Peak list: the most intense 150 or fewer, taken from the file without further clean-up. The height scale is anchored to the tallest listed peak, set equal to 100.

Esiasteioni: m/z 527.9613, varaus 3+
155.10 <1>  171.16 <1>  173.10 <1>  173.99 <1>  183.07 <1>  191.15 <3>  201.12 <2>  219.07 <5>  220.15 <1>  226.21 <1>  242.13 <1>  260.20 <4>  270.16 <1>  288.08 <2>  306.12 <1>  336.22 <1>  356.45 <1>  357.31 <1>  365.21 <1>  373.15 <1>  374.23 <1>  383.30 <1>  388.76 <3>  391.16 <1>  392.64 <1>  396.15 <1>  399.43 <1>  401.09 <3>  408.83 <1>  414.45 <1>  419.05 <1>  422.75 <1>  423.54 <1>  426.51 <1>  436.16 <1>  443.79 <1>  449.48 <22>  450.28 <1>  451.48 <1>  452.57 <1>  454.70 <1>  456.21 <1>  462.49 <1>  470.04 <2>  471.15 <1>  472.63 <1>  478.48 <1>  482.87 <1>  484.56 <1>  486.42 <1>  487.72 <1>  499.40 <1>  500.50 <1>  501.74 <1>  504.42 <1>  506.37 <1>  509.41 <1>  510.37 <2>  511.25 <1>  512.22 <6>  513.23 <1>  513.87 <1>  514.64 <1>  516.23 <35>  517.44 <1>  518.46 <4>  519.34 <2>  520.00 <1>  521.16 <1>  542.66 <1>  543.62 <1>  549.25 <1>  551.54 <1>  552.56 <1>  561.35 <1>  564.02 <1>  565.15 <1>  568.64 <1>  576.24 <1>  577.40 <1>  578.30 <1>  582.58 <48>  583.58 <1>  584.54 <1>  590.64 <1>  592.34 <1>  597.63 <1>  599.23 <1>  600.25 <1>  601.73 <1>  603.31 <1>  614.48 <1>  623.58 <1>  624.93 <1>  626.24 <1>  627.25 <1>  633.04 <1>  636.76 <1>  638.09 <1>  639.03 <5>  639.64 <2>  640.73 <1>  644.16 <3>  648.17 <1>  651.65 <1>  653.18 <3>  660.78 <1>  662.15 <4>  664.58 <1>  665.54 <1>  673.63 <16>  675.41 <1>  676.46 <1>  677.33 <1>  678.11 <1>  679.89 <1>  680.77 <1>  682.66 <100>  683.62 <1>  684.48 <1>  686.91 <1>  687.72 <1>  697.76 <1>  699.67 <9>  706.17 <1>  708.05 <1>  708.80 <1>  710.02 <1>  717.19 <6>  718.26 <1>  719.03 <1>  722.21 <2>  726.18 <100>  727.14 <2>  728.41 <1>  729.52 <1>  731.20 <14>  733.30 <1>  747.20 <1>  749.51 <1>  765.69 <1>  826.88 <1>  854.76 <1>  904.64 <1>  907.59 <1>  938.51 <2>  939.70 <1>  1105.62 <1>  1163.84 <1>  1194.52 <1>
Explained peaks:
- 191.15: a2
- 219.07: b2
- 260.20: y2
- 388.76: y10³⁺
- 401.09: b4-H2O
- 449.48: y12-H2O³⁺
- 470.04: y8²⁺
- 516.23: b5
- 582.58: y10²⁺
- 639.03: y11²⁺
- 644.16: b6
- 662.15: b12²⁺
- 673.63: y12-H2O²⁺
- 682.66: y12²⁺
- 726.18: y13²⁺
- 938.51: y8
- 939.70: y8+i
ID: MSSLPQPIKNPEIK
Conf.: very strong
Mods: none
Formula: C70H120N18O21S
Theoretical neutral mass: 1580.8596 Da
Matched intensity: 75%
Backbone bonds with an ion: 7 of 13
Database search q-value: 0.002
From protein: aldehyde dehydrogenase (NAD(+)) (CGI_10012671, K1QNT7)
Position in protein: 24-37
Organism: Magallana gigas
Precursor neutral mass: 1580.862 Da
Order not fixed by the main ion series: P7-E12, I13-K14

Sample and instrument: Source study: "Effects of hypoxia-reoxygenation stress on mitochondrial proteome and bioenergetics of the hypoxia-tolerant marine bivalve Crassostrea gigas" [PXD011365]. The sample under study is from Magallana gigas. Sample conditions: material: gill mitochondria. Protein cleavage by trypsin. Fragmentation technique: CID. Low-resolution MS/MS; allow 0.5 m/z on fragment masses.